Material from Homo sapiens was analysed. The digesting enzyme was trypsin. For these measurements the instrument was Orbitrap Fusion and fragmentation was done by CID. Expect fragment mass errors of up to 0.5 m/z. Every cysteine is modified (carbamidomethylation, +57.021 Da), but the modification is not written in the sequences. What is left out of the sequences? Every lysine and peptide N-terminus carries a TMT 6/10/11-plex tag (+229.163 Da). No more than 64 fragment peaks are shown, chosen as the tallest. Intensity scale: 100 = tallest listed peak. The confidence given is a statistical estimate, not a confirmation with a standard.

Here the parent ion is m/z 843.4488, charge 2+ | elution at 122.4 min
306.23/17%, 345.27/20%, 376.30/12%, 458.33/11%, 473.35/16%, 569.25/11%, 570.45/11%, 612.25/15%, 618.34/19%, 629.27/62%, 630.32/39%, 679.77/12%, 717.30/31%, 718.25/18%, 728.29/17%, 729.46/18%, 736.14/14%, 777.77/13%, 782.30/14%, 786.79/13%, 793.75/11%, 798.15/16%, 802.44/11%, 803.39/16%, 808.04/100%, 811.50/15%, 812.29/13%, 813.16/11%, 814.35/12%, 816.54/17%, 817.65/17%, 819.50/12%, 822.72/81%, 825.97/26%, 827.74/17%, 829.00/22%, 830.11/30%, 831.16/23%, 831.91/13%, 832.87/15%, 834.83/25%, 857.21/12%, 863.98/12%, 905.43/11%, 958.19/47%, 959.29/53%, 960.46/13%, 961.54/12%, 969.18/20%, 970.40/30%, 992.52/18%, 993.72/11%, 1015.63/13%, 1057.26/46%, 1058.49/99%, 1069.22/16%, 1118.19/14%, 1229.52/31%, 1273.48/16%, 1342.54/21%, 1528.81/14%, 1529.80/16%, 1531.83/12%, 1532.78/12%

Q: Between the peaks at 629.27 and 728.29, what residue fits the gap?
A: That is a gap of 99.02, so it matches valine (V) (residue mass 99.07).

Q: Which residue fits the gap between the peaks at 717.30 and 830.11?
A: Delta = 112.81; match: leucine or isoleucine (L/I) (residue mass 113.08).

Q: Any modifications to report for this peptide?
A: No modification to report.

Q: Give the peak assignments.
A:
mz,ion
458.33,b2
618.34,b3
629.27,y5
717.30,b4
718.25,b4 isotope
728.29,y6
830.11,b5
958.19,b6
969.18,y8
1057.26,b7

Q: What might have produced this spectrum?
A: DICVIQVPPEMR (confident)

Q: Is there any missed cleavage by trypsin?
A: Count: 0.

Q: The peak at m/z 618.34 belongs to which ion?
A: Peak at m/z 618.34, assigned b3: the first 3 residues (DIC), charge 1+.

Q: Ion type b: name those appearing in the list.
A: b2, b3, b4, b5, b6 and b7.

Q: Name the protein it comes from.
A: Mitochondrial assembly of ribosomal large subunit protein 1 (MALSU1, Q96EH3), residues 108 to 119.